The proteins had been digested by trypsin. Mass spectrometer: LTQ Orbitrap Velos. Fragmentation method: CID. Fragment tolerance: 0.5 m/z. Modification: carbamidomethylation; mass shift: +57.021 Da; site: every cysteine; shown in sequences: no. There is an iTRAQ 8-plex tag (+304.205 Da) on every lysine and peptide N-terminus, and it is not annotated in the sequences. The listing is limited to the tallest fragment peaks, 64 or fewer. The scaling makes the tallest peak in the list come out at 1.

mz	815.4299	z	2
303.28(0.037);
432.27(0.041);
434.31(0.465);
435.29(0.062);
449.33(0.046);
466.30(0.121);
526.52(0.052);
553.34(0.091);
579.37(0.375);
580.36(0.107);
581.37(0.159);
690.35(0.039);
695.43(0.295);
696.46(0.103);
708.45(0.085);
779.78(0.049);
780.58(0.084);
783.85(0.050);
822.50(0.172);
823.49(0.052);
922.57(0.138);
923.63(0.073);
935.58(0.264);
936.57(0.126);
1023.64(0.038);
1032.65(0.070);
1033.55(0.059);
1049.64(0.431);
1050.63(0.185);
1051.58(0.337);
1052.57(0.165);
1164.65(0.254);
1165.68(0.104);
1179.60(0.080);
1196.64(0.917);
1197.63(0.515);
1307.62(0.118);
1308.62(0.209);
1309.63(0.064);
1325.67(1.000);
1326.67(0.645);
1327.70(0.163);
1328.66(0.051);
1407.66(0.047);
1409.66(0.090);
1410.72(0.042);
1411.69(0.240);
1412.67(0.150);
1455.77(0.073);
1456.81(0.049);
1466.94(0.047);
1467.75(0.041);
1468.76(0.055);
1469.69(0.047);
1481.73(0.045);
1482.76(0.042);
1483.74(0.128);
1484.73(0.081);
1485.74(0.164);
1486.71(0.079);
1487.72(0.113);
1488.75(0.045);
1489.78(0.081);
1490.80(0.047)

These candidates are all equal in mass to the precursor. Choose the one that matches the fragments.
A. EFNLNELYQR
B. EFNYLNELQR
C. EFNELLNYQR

EFNLNELYQR, listed as A.

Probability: 99%
Peak labels: [(303.28, "y2"), (434.31, "b1"), (435.29, "b1 13C"), (449.33, "y3-NH3"), (466.30, "y3"), (553.34, "a2"), (579.37, "y4"), (580.36, "y4 13C"), (581.37, "b2"), (690.35, "y5-H2O"), (695.43, "b3"), (696.46, "b3 13C"), (708.45, "y5"), (780.58, "a4"), (822.50, "y6"), (823.49, "y6 13C"), (922.57, "b5"), (923.63, "b5 13C"), (935.58, "y7"), (936.57, "y7 13C"), (1023.64, "a6"), (1032.65, "y8-NH3"), (1049.64, "y8"), (1050.63, "y8 13C"), (1051.58, "b6"), (1052.57, "b6 13C"), (1164.65, "b7"), (1165.68, "b7 13C"), (1179.60, "y9-NH3"), (1196.64, "y9"), (1197.63, "y9 13C"), (1455.77, "b9"), (1456.81, "b9 13C")]